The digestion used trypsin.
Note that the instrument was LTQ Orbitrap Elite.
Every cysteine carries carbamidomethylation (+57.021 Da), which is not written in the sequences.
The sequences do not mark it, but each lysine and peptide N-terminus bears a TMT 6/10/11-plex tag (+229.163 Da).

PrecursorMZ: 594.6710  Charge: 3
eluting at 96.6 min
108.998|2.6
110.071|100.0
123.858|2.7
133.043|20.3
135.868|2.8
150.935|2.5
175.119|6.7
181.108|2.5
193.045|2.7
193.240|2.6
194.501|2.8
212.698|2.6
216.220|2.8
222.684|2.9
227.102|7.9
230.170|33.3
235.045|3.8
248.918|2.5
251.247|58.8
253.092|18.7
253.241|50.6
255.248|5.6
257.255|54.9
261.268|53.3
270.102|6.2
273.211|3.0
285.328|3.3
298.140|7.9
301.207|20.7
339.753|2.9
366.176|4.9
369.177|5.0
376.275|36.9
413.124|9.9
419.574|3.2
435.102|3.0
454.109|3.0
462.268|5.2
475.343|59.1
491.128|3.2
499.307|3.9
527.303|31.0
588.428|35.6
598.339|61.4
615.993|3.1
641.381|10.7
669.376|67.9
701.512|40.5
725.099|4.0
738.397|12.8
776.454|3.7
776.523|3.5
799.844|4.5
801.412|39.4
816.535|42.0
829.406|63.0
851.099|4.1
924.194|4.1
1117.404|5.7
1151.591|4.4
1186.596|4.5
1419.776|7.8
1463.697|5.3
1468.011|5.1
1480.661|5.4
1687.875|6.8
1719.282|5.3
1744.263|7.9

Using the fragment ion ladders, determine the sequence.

At charge 3+, a precursor m/z of 594.6710 gives a neutral mass of 1780.991 Da.

y series (read from the C-terminus; start 19.018, water plus a proton):
y1 376.275: +357.257 = K(+229.16)
y2 475.343: +99.068 = V
y3 588.428: +113.085 = L/I
y4 701.512: +113.084 = L/I
y5 816.535: +115.023 = D
MH+ - last y ion: 965.46 = an unassigned stretch

Start at 1.007 (a proton) and follow the b series from the N-terminus:
b1 301.207: +300.200 = A with the terminal +229.16
b3 527.303: +226.096 = a gap that could be E + P
b4 598.339: +71.036 = A
b5 669.376: +71.037 = A
b6 829.406: +160.030 = C(+57.02)

Between the cleavages of b 829.406 and y 816.535, by the precursor mass: 137.06 = H

These steps get as far as A[226.096 Da]AACHDLLVK, leaving the gaps open. Leu and Ile weigh the same, so both are written L.

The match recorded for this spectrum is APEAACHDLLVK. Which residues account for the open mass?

226.096 = PE (calculated 226.095)
Its calculated mass is 1780.991 Da, and the precursor gives 1780.991.

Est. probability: 0.99
Peaks accounted for:
| m/z | ion |
|---|---|
| 110.071 | Imm-H |
| 669.376 | b5 |
| 829.406 | b6 |
| 598.339 | b4 |
| 475.343 | y2 |
| 816.535 | y5 |
| 701.512 | y4 |
| 801.412 | a6 |
| 376.275 | y1 |
| 588.428 | y3 |
| 230.170 | cleaved tag |
| 527.303 | b3 |
| 301.207 | b1 |
| 133.043 | Imm-C(cam) |
| 253.092 | int. HD |
| 641.381 | a5 |
| 413.124 | int. CHD |
| 227.102 | int. PE |
| 298.140 | int. PEA |
| 369.177 | int. PEAA |
| 366.176 | int. HDL |
| 499.307 | a3 |
| 273.211 | a1 |